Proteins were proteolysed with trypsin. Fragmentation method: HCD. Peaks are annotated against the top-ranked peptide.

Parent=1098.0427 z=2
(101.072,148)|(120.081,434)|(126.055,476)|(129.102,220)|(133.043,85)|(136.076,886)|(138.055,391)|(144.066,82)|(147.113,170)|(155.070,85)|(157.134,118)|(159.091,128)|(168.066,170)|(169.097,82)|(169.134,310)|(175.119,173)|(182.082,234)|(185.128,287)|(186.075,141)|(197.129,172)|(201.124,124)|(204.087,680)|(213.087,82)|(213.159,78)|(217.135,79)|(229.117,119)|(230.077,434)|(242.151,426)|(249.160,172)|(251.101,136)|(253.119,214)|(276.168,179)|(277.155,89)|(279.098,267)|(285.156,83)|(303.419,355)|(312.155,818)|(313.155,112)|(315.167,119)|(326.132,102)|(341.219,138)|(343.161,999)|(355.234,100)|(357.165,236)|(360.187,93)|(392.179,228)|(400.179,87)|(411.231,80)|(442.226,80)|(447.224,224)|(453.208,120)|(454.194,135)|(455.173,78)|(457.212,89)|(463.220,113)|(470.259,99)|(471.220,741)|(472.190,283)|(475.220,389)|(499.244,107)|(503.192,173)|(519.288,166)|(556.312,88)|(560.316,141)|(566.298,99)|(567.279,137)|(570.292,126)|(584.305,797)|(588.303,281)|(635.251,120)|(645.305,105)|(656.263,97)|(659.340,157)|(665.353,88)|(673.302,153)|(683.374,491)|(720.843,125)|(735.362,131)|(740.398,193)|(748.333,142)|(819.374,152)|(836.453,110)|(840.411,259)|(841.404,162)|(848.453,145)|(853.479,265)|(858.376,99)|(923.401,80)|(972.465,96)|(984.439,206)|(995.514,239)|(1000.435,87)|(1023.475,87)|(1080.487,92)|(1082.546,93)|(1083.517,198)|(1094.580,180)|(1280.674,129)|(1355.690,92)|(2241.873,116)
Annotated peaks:
mz,ion
182.082,y1
253.119,y2
840.411,y7
1000.435,y8
230.077,b2
343.161,b3
471.220,b4
584.305,b5
683.374,b6
740.398,b7
853.479,b8
1082.546,b10
326.132,b3-NH3
453.208,b4-H2O
454.194,b4-NH3
566.298,b5-H2O
567.279,b5-NH3
665.353,b6-H2O
836.453,b8-NH3
315.167,a3
556.312,a5
285.156,GIN internal
312.155,PVD internal
341.219,QIV internal
355.234,IQI internal
392.179,DYL internal
463.220,DYLA internal
470.259,DIQI internal
472.190,C[Carbamidomethyl]PVD internal
475.220,PVDY internal
503.192,NDLC[Carbamidomethyl] internal
588.303,PVDYL internal
659.340,PVDYLA internal
101.072,immonium Q
133.043,immonium C(cam)
136.076,immonium Y
Best candidate: NDIQIVGINDLC[Carbamidomethyl]PVDYLAY, 99%
Formula: C98H151N23O32S; Calculated monoisotopic mass: 2194.0616 Da; Intensity explained: 48%; Bonds covered: 12 of 18; Precursor neutral mass: 2194.071 Da